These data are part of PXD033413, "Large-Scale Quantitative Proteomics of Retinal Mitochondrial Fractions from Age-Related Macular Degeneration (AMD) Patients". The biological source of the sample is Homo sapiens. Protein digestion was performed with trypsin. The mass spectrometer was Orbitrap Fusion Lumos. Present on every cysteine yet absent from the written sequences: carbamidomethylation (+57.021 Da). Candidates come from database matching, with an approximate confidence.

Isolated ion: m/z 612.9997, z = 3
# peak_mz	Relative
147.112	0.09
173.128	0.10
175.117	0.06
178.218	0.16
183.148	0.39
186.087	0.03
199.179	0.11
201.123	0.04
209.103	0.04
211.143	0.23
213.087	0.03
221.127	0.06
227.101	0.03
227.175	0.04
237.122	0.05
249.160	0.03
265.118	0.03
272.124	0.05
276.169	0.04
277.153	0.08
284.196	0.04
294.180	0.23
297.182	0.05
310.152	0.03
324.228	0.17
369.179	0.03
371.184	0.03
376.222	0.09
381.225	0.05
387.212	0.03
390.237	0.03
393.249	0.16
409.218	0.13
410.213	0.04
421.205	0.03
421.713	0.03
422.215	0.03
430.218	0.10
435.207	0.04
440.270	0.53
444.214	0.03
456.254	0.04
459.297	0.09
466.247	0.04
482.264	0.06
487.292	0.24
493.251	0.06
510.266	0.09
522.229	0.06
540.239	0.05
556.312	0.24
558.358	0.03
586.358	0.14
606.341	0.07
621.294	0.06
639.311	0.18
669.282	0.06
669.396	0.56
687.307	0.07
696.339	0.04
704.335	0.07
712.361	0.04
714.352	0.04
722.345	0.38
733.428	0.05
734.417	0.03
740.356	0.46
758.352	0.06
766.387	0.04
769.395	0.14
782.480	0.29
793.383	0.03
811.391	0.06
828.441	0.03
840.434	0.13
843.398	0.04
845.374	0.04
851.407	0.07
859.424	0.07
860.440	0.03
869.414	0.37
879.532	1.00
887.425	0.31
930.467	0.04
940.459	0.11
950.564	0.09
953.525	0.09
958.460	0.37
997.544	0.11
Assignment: SIAHTETFAPILYVFK (confident)
Formula: C89H133N19O23; Calculated monoisotopic mass: 1835.9822 Da; Error: -2.7 ppm; Share of listed intensity explained: 74%; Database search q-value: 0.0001; Species: Homo sapiens; Neutral mass: 1835.977 Da; Termini: one end was not made by the enzyme; Order taken from the database: S1-I2, A3-H4
Fragment matches: 147.112: y1, 173.128: a2, 183.148: int(PI-CO), 199.179: int(IL-CO), 201.123: b2, 209.103: int(AH), 211.143: int(PI), 227.175: int(IL), 276.169: y2-H2O, 277.153: y2-NH3, 294.180: y2, 310.152: int(AHT), 324.228: int(PIL), 376.222: y3-NH3, 381.225: a4, 390.237: int(ILY), 393.249: y3, 409.218: b4, 435.207: b8-H2O 2+, 440.270: y7 2+, 444.214: b8 2+, 487.292: int(PILY), 510.266: b5, 556.312: y4, 586.358: int(PILYV), 621.294: b6-H2O, 639.311: b6, 669.396: y5, 712.361: a7, 722.345: b7-H2O, 733.428: int(PILYVF), 740.356: b7, 782.480: y6, 859.424: a8, 869.414: b8-H2O, 879.532: y7, 887.425: b8, 930.467: a9, 950.564: y8, 958.460: b9